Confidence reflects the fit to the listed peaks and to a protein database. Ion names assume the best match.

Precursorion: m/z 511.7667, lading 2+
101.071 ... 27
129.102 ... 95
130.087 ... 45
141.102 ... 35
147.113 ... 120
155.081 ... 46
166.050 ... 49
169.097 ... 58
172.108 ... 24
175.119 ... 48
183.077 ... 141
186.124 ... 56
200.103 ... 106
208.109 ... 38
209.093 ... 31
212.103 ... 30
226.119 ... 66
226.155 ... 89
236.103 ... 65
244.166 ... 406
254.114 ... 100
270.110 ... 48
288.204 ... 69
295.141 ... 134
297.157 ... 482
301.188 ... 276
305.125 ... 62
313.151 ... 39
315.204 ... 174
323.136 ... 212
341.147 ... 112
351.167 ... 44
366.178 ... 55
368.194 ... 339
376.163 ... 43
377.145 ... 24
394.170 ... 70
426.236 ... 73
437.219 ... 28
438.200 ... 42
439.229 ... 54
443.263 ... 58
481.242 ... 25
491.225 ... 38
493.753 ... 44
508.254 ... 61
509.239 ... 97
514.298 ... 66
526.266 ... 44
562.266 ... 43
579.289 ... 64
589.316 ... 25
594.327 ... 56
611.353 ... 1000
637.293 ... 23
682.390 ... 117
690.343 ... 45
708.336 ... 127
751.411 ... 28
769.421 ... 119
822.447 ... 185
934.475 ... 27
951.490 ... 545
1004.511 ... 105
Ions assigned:
- 147.113: y(1)
- 244.166: y(2)
- 315.204: y(3)
- 443.263: y(4)
- 514.298: y(5)
- 611.353: y(6)
- 682.390: y(7)
- 769.421: y(8)
- 951.490: y(10)
- 183.077: b(2)
- 254.114: b(3)
- 341.147: b(4)
- 509.239: b(6)
- 708.336: b(8)
- 129.102: y(1)-H2O
- 130.087: y(1)-NH3
- 226.155: y(2)-H2O
- 426.236: y(4)-NH3
- 594.327: y(6)-NH3
- 751.411: y(8)-H2O
- 822.447: y(9)-H2O
- 934.475: y(10)-NH3
- 166.050: b(2)-NH3
- 236.103: b(3)-H2O
- 323.136: b(4)-H2O
- 394.170: b(5)-H2O
- 491.225: b(6)-H2O
- 562.266: b(7)-H2O
- 155.081: a(2)
- 226.119: a(3)
- 313.151: a(4)
- 481.242: a(6)
- 141.102: internal AP-CO
- 169.097: internal AP
- 172.108: internal AQ-CO
- 200.103: internal AQ
- 270.110: internal Q[Ammonia-loss]AS
- 297.157: internal PAQ
- 368.194: internal APAQ
- 101.071: imm(Q)
Rank 1: AQ[Ammonia-loss]ASAPAQAPK [75%]; else none of these [25%]

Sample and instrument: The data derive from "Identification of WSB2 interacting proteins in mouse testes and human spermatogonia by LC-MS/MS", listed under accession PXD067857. The study covers Homo sapiens and Mus musculus. The peptides result from digestion with trypsin. These spectra were measured on Orbitrap Fusion Lumos. Charge deconvolution was applied to those fragments whose charge was readable.